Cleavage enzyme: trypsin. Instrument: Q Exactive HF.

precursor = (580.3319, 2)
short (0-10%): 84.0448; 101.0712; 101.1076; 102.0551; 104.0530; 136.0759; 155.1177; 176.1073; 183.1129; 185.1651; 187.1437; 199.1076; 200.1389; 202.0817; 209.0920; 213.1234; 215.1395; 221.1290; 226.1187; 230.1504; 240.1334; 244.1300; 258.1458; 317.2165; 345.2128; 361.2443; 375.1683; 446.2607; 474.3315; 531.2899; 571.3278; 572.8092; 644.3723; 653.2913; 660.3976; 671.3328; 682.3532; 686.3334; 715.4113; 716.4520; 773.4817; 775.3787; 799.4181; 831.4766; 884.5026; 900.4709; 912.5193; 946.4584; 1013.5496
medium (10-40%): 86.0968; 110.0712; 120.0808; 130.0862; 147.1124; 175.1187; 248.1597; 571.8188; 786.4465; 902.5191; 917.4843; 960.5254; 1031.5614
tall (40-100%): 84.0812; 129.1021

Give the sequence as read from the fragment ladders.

Charge 2+ and m/z 580.3319 put the neutral mass of the precursor at 1158.649 Da.

Reading from the C-terminal end, the y series starts at water plus a proton (19.018):
y1 147.1124: +128.0946 = K
y2 248.1597: +101.0473 = T
y3 361.2443: +113.0846 = L/I
y4 474.3315: +113.0872 = L/I
y6 716.4520: +242.1205 = a gap that may be E + L/I, or K + N, or N + Q (this step gives no order)
y7 831.4766: +115.0246 = D
y8 960.5254: +129.0488 = E
y9 1031.5614: +71.0360 = A
The gap from the last y ion to the whole peptide (MH+) is 128.10, which corresponds to K

b series, reading in from the N-terminus, initial value a proton (1.007):
b2 200.1389: +199.1316 = a gap that may be A + K (this step gives no order)
b? 686.3334: +486.1945 = a gap (residues unknown)
b? 799.4181: +113.0847 = L/I
b? 1013.5496: +214.1315 = a gap that may be L/I + T (this step gives no order)
Subtracting water and the last b ion from MH+: 128.10 = K

Together the steps give KAED<242.1205>LLTK, with each open stretch written as its mass. Leu and Ile weigh the same, so both are written L.

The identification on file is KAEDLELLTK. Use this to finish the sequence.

LE weighs 242.127, for the gap of 242.1205.
Calculated mass 1158.650 Da; observed 1158.649 Da.

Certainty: 0.99
Fragment ions: 84.0448 is imm(E-H2O) | 84.0812 is imm(K-NH3) | 86.0968 is imm(L/I) | 101.1076 is a1 | 102.0551 is imm(E) | 129.1021 is y1-H2O | 130.0862 is y1-NH3 | 147.1124 is y1 | 183.1129 is b2-NH3 | 200.1389 is b2 | 230.1504 is y2-H2O | 248.1597 is y2 | 361.2443 is y3 | 474.3315 is y4 | 571.3278 is parent-H2O²⁺ | 571.8188 is parent-NH3²⁺ | 686.3334 is b6 | 716.4520 is y6 | 799.4181 is b7 | 831.4766 is y7 | 960.5254 is y8 | 1013.5496 is b9 | 1031.5614 is y9
Apparently also in the isolation window: KEELTLEGIK (2+, m/z 580.33): 258.1458 is b2 | 317.2165 is y3 | 446.2607 is y4 | 900.4709 is b8 | 902.5191 is y8